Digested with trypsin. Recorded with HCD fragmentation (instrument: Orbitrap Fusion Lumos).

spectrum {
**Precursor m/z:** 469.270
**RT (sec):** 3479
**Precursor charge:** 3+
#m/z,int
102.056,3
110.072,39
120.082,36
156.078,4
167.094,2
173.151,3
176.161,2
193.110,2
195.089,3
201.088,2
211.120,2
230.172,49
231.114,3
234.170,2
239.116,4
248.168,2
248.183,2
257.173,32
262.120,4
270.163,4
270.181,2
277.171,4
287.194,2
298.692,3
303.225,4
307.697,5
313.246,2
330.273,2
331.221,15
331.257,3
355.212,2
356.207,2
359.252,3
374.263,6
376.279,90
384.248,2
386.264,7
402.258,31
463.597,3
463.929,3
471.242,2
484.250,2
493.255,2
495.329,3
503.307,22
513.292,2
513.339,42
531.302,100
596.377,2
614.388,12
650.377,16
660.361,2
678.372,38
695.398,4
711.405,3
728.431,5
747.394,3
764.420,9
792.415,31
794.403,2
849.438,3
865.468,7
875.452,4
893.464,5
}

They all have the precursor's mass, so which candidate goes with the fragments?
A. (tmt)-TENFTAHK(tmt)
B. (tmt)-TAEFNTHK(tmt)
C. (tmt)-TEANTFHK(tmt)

The answer is B, (tmt)-TAEFNTHK(tmt). Matched b and y ions: 5 for A, 12 for B and 6 for C.

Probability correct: 99%
Fragment annotation: b3 = 531.302, y1 = 376.279, tag ion = 230.172, y2 = 513.339, immonium H = 110.072, b4 = 678.372, immonium F = 120.082, y2++ = 257.173, b2 = 402.258, b5 = 792.415, a3 = 503.307, a4 = 650.377, b1 = 331.221, y3 = 614.388, a5 = 764.420, a6 = 865.468, a2 = 374.263, b6 = 893.464, y4 = 728.431, y3++ = 307.697, internal-TH = 239.116, b6-H2O = 875.452, a1 = 303.225, internal-FN = 262.120, prec-NH3+++ isotope = 463.929, immonium E = 102.056, y3-H2O++ = 298.692, y1-NH3 = 359.252, y2-H2O = 495.329, prec-NH3+++ = 463.597, y4-NH3 = 711.405, y3-H2O = 596.377, y4-NH3++ = 356.207, b2-H2O = 384.248, b4-H2O = 660.361, internal-AE = 201.088, b3-H2O = 513.292, internal-TH-CO = 211.120